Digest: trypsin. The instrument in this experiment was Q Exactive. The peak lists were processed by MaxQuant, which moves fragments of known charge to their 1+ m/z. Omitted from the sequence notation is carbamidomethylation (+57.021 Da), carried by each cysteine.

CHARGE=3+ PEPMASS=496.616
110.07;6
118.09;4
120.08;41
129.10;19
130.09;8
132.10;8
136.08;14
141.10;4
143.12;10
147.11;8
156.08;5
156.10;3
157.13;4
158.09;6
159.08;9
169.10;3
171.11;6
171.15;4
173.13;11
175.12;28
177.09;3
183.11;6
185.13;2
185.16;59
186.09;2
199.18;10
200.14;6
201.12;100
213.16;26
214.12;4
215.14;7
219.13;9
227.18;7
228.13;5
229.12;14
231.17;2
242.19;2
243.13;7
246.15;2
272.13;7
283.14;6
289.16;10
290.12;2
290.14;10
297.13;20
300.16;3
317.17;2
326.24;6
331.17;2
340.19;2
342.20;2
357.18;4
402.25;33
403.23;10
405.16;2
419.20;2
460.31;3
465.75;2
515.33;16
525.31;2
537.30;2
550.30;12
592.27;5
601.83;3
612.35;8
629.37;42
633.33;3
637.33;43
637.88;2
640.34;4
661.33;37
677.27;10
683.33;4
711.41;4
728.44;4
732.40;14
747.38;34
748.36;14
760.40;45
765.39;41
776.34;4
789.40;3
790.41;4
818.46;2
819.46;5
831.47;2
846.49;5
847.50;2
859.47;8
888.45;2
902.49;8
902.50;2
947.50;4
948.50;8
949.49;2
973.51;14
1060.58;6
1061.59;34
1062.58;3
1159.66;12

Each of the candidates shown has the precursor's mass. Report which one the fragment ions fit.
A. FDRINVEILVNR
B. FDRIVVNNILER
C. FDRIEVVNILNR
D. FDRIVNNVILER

Option C, FDRIEVVNILNR.

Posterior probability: 99%
Peak assignments:
760.40: b6
629.37: y5
120.08: Imm-F
661.33: b5
402.25: y3
175.12: y1
515.33: y4
732.40: a6
973.51: b8
289.16: y2
859.47: b7
612.35: y5-17
272.13: y2-17
158.09: y1-17
728.44: y6
711.41: y6-17
633.33: a5
331.17: b5(2+)
831.47: a7
419.20: b3
342.20: internal IEV